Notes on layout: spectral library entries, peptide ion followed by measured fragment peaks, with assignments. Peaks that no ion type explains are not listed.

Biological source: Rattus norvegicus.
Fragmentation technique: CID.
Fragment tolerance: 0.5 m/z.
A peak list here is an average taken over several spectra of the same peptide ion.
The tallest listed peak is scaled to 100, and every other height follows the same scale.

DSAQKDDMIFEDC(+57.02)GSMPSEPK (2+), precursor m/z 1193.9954
557.30 38 y5+
645.30 10 b6+
760.30 15 b7+
832.40 8 y8+
992.40 58 y9+
993.50 31 y9+ isotope
1004.40 19 b9+
1107.30 28 y10+
1108.40 12 y10+ isotope
1136.70 100 y20++
1151.40 10 b10+
1236.40 19 y11+
1237.50 9 y11+ isotope
1280.50 14 b11+
1383.40 62 y12+
1384.50 36 y12+ isotope
1395.40 38 b12+
1396.40 19 b12+ isotope
1496.50 18 y13+
1497.60 11 y13+ isotope
1627.50 24 y14+
1628.60 18 y14+ isotope
1742.60 16 y15+
1743.60 13 y15+ isotope
1812.50 10 b16-H2O+
1830.50 23 b16+
1831.50 20 b16+ isotope
1857.70 14 y16+
1858.60 11 y16+ isotope
P(correct): 99%